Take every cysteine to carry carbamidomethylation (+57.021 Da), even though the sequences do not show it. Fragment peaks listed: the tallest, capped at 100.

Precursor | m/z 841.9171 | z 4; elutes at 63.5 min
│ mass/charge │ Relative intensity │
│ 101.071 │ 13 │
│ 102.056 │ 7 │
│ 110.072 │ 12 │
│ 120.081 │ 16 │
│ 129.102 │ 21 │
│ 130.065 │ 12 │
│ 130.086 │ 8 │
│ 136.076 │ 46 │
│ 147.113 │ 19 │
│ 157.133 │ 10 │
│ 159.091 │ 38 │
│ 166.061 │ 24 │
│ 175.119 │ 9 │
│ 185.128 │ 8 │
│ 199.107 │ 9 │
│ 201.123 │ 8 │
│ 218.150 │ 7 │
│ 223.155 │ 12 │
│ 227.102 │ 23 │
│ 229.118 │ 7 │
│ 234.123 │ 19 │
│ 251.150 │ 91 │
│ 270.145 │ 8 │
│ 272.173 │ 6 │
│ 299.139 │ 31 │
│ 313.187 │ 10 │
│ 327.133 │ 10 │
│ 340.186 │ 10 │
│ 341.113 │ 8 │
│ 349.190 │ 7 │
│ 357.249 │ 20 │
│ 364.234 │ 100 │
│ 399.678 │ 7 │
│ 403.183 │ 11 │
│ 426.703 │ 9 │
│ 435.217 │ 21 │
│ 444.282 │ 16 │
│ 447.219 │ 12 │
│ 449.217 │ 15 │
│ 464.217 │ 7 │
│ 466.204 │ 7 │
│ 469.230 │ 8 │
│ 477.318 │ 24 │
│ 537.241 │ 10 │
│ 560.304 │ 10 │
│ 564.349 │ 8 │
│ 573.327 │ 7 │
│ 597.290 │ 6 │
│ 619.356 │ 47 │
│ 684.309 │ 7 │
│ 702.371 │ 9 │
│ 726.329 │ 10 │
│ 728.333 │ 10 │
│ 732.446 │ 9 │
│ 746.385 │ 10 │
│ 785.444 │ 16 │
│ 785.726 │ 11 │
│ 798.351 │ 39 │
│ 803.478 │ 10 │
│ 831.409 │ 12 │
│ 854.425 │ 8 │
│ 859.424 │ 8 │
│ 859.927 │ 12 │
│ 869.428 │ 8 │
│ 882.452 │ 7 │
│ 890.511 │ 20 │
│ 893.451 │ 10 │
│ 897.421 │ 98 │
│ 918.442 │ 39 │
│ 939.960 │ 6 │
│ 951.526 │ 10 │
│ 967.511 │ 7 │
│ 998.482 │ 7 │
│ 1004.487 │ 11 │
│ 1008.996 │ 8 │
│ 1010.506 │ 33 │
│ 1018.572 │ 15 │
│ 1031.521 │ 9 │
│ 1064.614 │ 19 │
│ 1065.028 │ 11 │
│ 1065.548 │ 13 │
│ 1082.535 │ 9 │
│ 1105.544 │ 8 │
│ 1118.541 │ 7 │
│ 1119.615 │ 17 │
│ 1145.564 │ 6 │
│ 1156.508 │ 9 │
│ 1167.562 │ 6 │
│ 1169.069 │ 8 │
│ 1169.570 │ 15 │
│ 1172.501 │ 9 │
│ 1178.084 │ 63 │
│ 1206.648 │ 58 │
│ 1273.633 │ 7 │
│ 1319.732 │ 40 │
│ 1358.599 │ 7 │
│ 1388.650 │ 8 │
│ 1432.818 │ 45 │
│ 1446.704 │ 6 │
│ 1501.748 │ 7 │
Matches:
1) AQEHAFNVIPELEQEKLDQNLSEEESPIK (prob. 99%)
Chemical formula: C146H230N38O53 | Intensity explained: 37% | Bonds covered: 19 of 28 | Protein match: Fibrous sheath-interacting protein 2 (FSIP2, Q5CZC0) | Position in protein: 6492-6520 | Species: Homo sapiens | Order not shown by the fragments: A1-H4, P10-E11, L12-K16, P27-I28
Annotation:
101.071	imm(Q)
102.056	imm(E)
110.072	imm(H)
120.081	imm(F)
129.102	y_1-H2O
130.086	y_1-NH3
147.113	y_1
340.186	internal IPE
357.249	y_3
399.678	b_7++
444.282	y_4
449.217	b_8++
466.204	b_4
469.230	internal PELE
537.241	b_5
573.327	y_5
597.290	internal PELEQ
684.309	b_6
702.371	y_6
726.329	internal PELEQE
785.726	y_20+++
798.351	b_7
831.409	y_7
859.424	b_15-H2O++
859.927	b_15-H2O++ isotope
869.428	a_8
897.421	b_8
918.442	y_8
1010.506	b_9
1031.521	y_9
1065.028	y_18++
1145.564	y_10
1167.562	b_20++
1169.069	y_20-H2O++
1169.570	y_20-NH3++
1178.084	y_20++
1273.633	y_11
1388.650	y_12
1501.748	y_13

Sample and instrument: The sample was prepared from Homo sapiens. Conditions of this sample: material: ejaculated spermatozoa. The proteins underwent trypsin digestion. Acquired with HCD fragmentation.